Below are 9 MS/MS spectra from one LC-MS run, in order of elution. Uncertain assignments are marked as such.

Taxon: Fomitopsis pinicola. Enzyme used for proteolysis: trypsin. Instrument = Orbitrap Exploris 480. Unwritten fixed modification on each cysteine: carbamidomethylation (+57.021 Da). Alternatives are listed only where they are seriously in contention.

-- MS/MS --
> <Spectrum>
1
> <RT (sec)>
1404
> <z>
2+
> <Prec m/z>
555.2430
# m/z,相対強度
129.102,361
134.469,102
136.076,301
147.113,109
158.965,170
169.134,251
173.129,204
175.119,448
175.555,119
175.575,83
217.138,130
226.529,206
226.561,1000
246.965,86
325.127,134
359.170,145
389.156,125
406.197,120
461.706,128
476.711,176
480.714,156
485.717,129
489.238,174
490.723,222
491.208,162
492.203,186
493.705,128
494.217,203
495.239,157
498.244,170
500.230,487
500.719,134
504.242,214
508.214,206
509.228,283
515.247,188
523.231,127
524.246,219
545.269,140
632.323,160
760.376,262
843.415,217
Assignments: no ion series assigned
Hits: no peptide assigned
Precursor neutral mass: 1108.471 Da

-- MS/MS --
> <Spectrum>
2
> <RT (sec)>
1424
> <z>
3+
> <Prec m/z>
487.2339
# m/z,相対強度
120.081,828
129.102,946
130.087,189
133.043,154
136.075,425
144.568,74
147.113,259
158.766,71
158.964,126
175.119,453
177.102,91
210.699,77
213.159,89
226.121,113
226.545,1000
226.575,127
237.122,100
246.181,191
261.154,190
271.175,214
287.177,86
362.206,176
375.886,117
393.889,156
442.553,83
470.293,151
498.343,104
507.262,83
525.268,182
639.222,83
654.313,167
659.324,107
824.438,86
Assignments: y1 at 147.113 | y2 at 261.154 | y3 at 362.206 | y4 at 525.268 | y5 at 654.313 | b6 at 659.324 | y1-H2O at 129.102 | y1-NH3 at 130.087 | y4-H2O at 507.262 | imm(F) at 120.081 | imm(C(cam)) at 133.043 | imm(Y) at 136.075
Hits:
1. LKEACGFEYTNK	98%
Modifications: only the fixed ones; Monoisotopic mass: 1458.6813 Da; Precursor neutral mass: 1458.680 Da

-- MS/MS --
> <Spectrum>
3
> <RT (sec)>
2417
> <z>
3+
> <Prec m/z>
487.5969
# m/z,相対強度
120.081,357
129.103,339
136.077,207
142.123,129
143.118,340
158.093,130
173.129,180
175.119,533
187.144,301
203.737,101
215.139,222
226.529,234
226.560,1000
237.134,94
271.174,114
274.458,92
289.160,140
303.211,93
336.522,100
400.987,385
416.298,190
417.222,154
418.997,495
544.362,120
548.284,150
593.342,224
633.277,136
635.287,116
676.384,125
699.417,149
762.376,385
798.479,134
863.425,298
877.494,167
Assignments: no ion series assigned
Hits: unassigned
Precursor neutral mass: 1459.769 Da

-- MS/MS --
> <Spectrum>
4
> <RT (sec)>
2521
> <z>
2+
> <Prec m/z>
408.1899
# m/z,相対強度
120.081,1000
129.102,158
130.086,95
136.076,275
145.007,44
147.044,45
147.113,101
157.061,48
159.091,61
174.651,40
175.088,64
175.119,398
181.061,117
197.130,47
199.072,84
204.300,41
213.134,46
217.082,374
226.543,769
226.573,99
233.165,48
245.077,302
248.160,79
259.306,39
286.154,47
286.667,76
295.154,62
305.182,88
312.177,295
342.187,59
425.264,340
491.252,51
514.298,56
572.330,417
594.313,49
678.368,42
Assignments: no ion series assigned
Hits: no peptide assigned
Precursor neutral mass: 814.365 Da

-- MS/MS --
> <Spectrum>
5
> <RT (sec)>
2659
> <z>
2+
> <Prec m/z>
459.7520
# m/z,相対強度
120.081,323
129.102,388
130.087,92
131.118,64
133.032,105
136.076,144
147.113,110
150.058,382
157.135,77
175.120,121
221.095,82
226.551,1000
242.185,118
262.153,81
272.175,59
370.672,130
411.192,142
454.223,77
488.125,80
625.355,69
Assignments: no ion series assigned
Hits: unidentified
Precursor neutral mass: 917.489 Da

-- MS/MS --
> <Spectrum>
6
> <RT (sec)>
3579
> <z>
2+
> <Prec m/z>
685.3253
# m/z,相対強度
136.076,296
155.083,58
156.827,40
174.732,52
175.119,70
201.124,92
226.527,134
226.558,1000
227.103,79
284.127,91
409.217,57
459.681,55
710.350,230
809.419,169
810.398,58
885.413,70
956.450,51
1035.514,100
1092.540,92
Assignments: y1 at 175.119 | y3 at 409.217 | y6 at 710.350 | y7 at 809.419 | y9 at 1035.514 | y10 at 1092.540 | GPE internal at 284.127 | imm(Y) at 136.076
Hits:
1. GGYGPEVSDVFSR	95%
Modifications: none; Monoisotopic mass: 1368.6310 Da; Precursor neutral mass: 1368.636 Da

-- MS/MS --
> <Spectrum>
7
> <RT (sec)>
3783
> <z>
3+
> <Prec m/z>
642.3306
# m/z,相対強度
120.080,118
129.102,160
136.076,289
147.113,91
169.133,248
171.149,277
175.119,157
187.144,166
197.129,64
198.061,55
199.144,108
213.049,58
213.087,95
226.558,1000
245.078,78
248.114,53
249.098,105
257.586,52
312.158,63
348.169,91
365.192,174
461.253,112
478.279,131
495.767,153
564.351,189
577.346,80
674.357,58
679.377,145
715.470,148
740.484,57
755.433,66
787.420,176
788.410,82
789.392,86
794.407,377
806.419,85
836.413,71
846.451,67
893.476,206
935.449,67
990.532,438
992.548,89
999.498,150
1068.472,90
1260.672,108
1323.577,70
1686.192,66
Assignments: y1 at 175.119 | y4 at 564.351 | y5 at 679.377 | y6 at 794.407 | y7 at 893.476 | y8 at 990.532 | y8^2 at 495.767 | b3 at 365.192 | b4 at 478.279 | b5 at 577.346 | b7 at 806.419 | b8 at 935.449 | b2-H2O at 248.114 | b2-NH3 at 249.098 | b3-NH3 at 348.169 | b4-NH3 at 461.253 | b6-NH3 at 674.357 | b7-H2O at 788.410 | b7-NH3 at 789.392 | PV-CO internal at 169.133 | PV internal at 197.129 | DE internal at 245.078 | PVD internal at 312.158 | imm(Y) at 136.076
Hits:
1. QHVLVNDEPVDDYLLR	99%
Modifications: none; Monoisotopic mass: 1923.9690 Da; Precursor neutral mass: 1923.970 Da

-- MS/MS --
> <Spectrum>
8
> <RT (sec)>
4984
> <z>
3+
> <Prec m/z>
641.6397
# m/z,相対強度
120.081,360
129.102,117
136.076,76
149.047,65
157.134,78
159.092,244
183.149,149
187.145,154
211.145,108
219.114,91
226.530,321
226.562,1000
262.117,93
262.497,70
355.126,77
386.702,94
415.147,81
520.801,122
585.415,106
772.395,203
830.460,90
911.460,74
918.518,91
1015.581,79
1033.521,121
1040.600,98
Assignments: y8 at 772.395 | y8^2 at 386.702 | y10 at 1033.521 | y1-H2O at 129.102 | b4-H2O at 355.126 | imm(F) at 120.081 | imm(W) at 159.092
Hits:
1. EGADWFAIFNPNGGKDGK	60%
Precursor neutral mass: 1921.897 Da

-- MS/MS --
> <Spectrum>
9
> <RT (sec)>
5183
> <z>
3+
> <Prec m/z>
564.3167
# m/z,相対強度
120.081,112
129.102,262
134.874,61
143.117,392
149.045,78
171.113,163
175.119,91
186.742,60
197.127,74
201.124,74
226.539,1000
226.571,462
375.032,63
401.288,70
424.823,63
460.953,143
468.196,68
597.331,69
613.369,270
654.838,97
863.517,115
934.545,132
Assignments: y1 at 175.119 | y3 at 401.288 | y5 at 613.369 | y7 at 863.517 | y8 at 934.545 | y10^2 at 597.331 | y11^2 at 654.838 | b2 at 171.113 | a2 at 143.117
Hits:
1. GLVIDCVAHIPDLLR	98%
Modifications: only the fixed ones; Monoisotopic mass: 1689.9236 Da; Precursor neutral mass: 1689.928 Da